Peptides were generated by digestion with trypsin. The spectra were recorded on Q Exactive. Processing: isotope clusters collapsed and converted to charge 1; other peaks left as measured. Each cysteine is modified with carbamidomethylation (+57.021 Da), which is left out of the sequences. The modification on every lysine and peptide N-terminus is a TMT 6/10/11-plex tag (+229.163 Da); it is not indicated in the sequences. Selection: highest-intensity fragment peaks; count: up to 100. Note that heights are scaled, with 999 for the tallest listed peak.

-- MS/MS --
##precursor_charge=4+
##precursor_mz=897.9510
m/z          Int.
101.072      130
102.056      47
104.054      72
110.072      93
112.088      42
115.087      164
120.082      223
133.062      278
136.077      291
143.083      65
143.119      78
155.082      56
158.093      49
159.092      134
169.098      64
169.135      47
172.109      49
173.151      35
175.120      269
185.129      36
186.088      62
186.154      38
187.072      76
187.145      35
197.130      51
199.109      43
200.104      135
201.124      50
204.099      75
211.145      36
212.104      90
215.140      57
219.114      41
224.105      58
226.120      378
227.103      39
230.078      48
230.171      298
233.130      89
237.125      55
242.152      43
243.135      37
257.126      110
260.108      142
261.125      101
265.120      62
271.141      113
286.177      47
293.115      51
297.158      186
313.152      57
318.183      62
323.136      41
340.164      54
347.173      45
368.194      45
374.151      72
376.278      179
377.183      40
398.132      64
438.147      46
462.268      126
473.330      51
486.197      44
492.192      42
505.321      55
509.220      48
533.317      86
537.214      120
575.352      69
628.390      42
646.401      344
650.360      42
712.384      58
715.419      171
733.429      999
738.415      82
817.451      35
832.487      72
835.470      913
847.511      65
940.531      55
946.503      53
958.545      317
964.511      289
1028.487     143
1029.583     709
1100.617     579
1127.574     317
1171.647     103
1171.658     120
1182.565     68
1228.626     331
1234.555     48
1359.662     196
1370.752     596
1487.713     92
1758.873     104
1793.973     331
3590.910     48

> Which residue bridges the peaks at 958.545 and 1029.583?
Delta = 71.038; match: alanine (A) (residue mass 71.037).

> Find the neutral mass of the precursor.
Result 3587.775 Da; calc: (m/z − 1.00728) × 4.

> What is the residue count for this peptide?
The peptide has 32 residues.

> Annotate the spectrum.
[(175.120, "y1 +R"), (462.268, "y4 +STV"), (575.352, "y5 +L"), (738.415, "y6 +Y"), (835.470, "y7 +P"), (964.511, "y8 +E"), (1127.574, "y9 +Y"), (1228.626, "y10 +T"), (1359.662, "y11 +M"), (1487.713, "y13 +GA"), (533.317, "b3 +TTT"), (646.401, "b4 +L"), (733.429, "b5 +S"), (958.545, "b7 +PQ"), (1029.583, "b8 +A"), (1100.617, "b9 +A"), (1171.647, "b10 +A"), (1370.752, "b12 +QA"), (158.093, "y1-NH3"), (817.451, "y7-H2O"), (946.503, "y8-H2O"), (628.390, "b4-H2O"), (715.419, "b5-H2O"), (940.531, "b7-H2O"), (505.321, "a3"), (115.087, "int. AA-CO"), (143.083, "int. AA"), (172.109, "int. QA-CO"), (186.088, "int. GQ"), (187.145, "int. TL-CO"), (197.130, "int. TL-H2O"), (199.109, "int. EP-CO"), (200.104, "int. QA"), (201.124, "int. LS"), (215.140, "int. TL"), (219.114, "int. AF"), (226.120, "int. PQ"), (227.103, "int. EP"), (230.078, "int. ND"), (233.130, "int. PY-CO"), (237.125, "int. TY-CO"), (257.126, "int. AGQ"), (260.108, "int. GAM"), (261.125, "int. PY"), (265.120, "int. TY"), (271.141, "int. QAA"), (293.115, "int. YE"), (297.158, "int. PQA"), (313.152, "int. SPQ"), (318.183, "int. AFV"), (347.173, "int. QAF"), (368.194, "int. PQAA"), (101.072, "immonium Q"), (102.056, "immonium E"), (104.054, "immonium M"), (112.088, "immonium R-NH3"), (120.082, "immonium F"), (136.077, "immonium Y"), (230.171, "tag ion")]

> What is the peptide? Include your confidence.
TTTLSPQAAAQAFVAGQNDGAMTYEPYLSTVR, 0.99

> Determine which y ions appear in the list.
y1, y4, y5, y6, y7, y8, y9, y10, y11 and y13.